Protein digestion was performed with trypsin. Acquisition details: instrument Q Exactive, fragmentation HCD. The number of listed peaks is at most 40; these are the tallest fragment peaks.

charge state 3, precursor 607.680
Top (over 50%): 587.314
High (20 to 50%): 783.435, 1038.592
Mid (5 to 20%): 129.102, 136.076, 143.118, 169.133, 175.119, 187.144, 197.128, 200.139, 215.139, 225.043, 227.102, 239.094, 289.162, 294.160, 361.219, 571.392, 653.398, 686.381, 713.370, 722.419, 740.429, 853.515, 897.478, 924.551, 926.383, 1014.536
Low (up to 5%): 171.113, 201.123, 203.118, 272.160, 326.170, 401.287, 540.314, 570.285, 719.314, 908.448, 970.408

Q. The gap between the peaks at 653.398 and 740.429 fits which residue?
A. The match is serine (S): gap 87.031, residue mass 87.032.

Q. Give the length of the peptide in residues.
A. Length: 17 residues.

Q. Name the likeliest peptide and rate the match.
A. KPNTVLSLANPVPEVSR (0.99)

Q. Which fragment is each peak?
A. 587.31 = y5+ | 783.44 = y7+ | 1038.59 = b10+ | 169.13 = PV-CO internal | 924.55 = b9+ | 740.43 = b7+ | 853.52 = b8+ | 294.16 = y5++ | 175.12 = y1+ | 722.42 = b7-H2O+ | 227.10 = PE internal | 361.22 = y3+ | 197.13 = PV internal | 897.48 = y8+ | 686.38 = y6+ | 653.40 = b6+ | 201.12 = TV internal | 570.29 = y5-NH3+ | 540.31 = b5+ | 326.17 = VPE internal | 272.16 = SLA internal

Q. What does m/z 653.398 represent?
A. That's b6+ at m/z 653.398, in other words the first 6 residues (KPNTVL), charge 1+.

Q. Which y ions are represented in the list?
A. y1, y3, y5, y6, y7 and y8.